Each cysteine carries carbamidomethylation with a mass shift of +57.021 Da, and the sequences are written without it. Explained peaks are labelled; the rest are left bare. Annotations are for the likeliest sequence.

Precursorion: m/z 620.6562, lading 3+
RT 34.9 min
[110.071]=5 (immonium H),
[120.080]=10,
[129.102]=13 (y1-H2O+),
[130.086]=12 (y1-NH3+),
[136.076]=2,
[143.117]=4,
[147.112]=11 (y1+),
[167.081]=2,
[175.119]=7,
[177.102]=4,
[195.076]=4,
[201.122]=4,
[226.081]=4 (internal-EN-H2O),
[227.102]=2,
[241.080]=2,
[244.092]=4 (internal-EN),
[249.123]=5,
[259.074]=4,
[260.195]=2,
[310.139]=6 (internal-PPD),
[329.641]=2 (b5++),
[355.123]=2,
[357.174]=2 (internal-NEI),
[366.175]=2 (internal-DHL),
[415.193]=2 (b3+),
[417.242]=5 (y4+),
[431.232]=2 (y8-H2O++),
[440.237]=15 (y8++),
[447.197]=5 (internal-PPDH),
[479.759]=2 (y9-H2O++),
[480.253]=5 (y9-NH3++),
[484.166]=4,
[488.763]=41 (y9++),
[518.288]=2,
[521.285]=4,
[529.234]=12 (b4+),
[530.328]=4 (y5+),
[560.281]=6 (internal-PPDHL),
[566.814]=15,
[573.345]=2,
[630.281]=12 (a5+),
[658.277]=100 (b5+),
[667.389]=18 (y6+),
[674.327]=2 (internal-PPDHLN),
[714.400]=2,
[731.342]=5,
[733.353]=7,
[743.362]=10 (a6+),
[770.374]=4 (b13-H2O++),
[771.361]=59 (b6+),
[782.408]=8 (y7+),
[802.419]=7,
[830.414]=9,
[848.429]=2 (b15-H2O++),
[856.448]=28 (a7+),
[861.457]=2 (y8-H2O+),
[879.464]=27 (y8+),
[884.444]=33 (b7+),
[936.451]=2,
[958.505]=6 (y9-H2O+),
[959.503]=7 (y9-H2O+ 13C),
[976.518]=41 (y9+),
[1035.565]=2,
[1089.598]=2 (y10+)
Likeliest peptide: REENEILPPDHLNGVK
Match confidence: 99%
PTMs: none
Explained intensity: 82%
Organism: Homo sapiens
Observed mass: 1858.947 Da
Order not fixed by the main ion series: R1-E3, N13-V15

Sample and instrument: Sample organism: Homo sapiens. Fragmentation by HCD.